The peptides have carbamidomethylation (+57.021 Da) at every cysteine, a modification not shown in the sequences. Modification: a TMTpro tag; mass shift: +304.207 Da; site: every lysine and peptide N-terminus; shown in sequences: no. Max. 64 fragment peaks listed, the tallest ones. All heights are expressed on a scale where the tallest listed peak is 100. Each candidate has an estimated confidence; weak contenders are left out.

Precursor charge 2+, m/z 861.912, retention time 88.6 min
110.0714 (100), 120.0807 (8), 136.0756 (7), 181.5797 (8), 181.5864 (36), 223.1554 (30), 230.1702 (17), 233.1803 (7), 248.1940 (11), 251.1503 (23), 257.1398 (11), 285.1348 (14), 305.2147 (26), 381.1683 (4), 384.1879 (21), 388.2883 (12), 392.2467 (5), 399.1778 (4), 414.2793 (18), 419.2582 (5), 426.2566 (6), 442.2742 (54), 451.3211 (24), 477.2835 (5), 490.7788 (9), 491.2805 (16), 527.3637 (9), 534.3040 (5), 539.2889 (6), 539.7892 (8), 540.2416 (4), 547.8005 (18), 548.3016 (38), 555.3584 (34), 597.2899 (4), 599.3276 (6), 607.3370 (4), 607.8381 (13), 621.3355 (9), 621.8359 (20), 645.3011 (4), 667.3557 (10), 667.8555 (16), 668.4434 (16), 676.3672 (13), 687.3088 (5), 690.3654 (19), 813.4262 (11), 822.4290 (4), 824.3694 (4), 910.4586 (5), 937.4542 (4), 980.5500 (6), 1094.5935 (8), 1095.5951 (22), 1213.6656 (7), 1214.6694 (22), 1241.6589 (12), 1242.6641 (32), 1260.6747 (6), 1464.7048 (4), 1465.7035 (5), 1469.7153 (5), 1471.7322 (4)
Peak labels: 384.1879 [y3], 645.3011 [y5], 442.2742 [b1], 555.3584 [b2], 668.4434 [b3], 426.2566 [b5-H3PO4 2+], 980.5500 [b6-H3PO4], 490.7788 [b6-H3PO4 2+], 1094.5935 [b7-H3PO4], 547.8005 [b7-H3PO4 2+], 1241.6589 [b8-H3PO4], 621.3355 [b8-H3PO4 2+], 414.2793 [a1], 527.3637 [a2], 399.1778 [internal NFH], 110.0714 [immonium H], 120.0807 [immonium F], 305.2147 [intact tag]
First choice: HILS(ph)NENFHID, very high, 99%
PTMs: phosphorylation on S4
Formula: C67[13C]7H113N18[15N]2O25P
Calculated mass: 1721.8099 Da
Matched intensity: 40%
Cleavages seen: 5 of 10
From protein: Intimal thickness related receptor IRP domain-containing protein (PF3D7_1472300, Q8IKB5)
Location: 525-535
Neutral mass: 1721.809 Da
Residues whose order the peaks leave open: S4-E6, N7-F8, H9-D11

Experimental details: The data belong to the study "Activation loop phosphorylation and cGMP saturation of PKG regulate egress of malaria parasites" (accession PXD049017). This sample is of Plasmodium falciparum 3D7 origin. Experimental condition: strain: 3D7; material: schizonts; treatment: compound 2 for 2 h then washout for 15 min; extract: phosphopeptides (SMOAC TiO2 and Fe-NTA), high pH reversed-phase fraction; tmt mix: PKG-GFP control, pkg T695A and pkg T695E lines (rapamycin treated), 3 biological x 2 technical replicates; fraction: 4. Proteins were subjected to digestion with trypsin. Instrument: Orbitrap Eclipse (fragmentation by HCD).